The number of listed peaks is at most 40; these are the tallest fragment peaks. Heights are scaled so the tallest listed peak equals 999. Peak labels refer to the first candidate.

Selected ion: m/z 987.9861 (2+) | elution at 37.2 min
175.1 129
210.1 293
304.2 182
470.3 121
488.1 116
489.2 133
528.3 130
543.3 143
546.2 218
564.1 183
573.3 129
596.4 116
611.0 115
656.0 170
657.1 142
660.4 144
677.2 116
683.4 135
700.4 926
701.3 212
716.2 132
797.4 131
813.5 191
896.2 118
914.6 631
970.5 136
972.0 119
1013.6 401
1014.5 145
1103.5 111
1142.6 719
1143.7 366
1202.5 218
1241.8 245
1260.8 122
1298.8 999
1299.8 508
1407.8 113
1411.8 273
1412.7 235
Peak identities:
1298.8,y12
700.4,y6
1142.6,y10
914.6,y8
1299.8,y12 13C
1013.6,y9
1143.7,y10 13C
1411.8,y13
1241.8,y11
1412.7,y13 13C
546.2,b5-18
701.3,y6 13C
813.5,y7
564.1,b5
304.2,b3 or y2
1014.5,y9 13C
683.4,y6-17
716.2,b7-18
175.1,y1
Interpretation: STDMEIGVEVTIPAEVER (0.99)
PTMs: none
Theoretical neutral mass: 1973.9616 Da
Backbone bonds with an ion: 9 of 17
Stretches of unproven order: S1-E5, P13-E17

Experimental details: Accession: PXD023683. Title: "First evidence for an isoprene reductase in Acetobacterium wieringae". Experimental condition: organism: enrichment culture (Acetobacterium wieringae and Comamonas sp.); material: cells; medium: H2/bicarbonate minimal medium; treatment: isoprene; time: 10 days. Enzyme: trypsin. These are HCD spectra acquired on Orbitrap Fusion Lumos. Fragment masses are of low resolution, good to about 0.5 m/z.